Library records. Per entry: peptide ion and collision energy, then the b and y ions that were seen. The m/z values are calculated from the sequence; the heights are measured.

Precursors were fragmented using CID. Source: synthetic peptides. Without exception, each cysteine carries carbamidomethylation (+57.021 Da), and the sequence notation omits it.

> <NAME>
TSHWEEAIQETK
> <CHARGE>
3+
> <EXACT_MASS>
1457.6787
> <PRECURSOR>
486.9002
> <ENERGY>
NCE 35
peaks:
[147.113] 20 y1
[248.160] 160 y2
[253.134] 60 y4++
[309.676] 180 y5++
[321.138] 50 b5++
[326.146] 20 b3
[345.195] 100 y6++
[377.203] 230 y3
[385.659] 200 b6++
[409.716] 20 y7++
[421.177] 290 b7++
[477.719] 690 b8++
[505.262] 1000 y4
[512.225] 50 b4
[541.749] 60 b9++
[567.277] 20 y9++
[606.270] 80 b10++
[618.346] 450 y5
[635.807] 20 y10++
[641.268] 90 b5
[656.794] 60 b11++
[679.323] 40 y11++
[689.383] 210 y6
[770.310] 160 b6
[818.425] 50 y7
[841.348] 450 b7
[954.432] 50 b8

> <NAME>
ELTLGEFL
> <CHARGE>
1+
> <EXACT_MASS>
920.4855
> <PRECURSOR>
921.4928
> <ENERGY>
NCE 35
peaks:
[279.170] 58 y2
[344.182] 43 b3
[408.213] 29 y3
[457.266] 58 b4
[465.234] 43 y4
[514.287] 72 b5
[578.318] 377 y5
[643.330] 565 b6
[679.366] 493 y6
[790.398] 1000 b7

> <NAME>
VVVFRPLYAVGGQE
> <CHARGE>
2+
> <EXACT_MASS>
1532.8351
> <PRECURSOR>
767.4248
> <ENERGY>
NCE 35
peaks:
[276.119] 30 y2
[298.213] 30 b3
[333.140] 20 y3
[390.162] 240 y4
[445.281] 30 b4
[489.230] 160 y5
[523.313] 40 b9++
[545.288] 20 y10++
[560.267] 280 y6
[572.847] 120 b10++
[601.382] 490 b5
[618.822] 50 y11++
[629.869] 70 b12++
[668.356] 250 y12++
[693.898] 460 b13++
[698.435] 30 b6
[717.891] 40 y13++
[723.331] 280 y7
[811.519] 210 b7
[933.468] 360 y9
[974.582] 460 b8
[1045.619] 360 b9
[1089.569] 120 y10
[1144.688] 1000 b10
[1201.709] 110 b11
[1236.637] 90 y11
[1258.731] 80 b12
[1335.706] 50 y12

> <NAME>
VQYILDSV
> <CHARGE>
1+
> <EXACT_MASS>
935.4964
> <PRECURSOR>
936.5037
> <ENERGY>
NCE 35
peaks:
[320.145] 10 y3
[391.198] 90 b3
[433.229] 50 y4
[504.282] 470 b4
[546.313] 180 y5
[617.366] 660 b5
[709.377] 140 y6
[732.393] 760 b6
[819.425] 1000 b7
[837.435] 30 y7

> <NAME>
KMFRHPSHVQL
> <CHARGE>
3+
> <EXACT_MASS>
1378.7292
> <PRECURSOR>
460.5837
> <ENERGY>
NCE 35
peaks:
[260.160] 76 y2
[340.690] 76 y6++
[350.689] 94 b5++
[359.229] 57 y3
[442.732] 38 b7++
[496.288] 38 y4
[511.261] 283 b8++
[560.804] 793 y9++
[624.825] 1000 b10++
[626.324] 661 y10++
[680.373] 57 y6
[700.371] 38 b5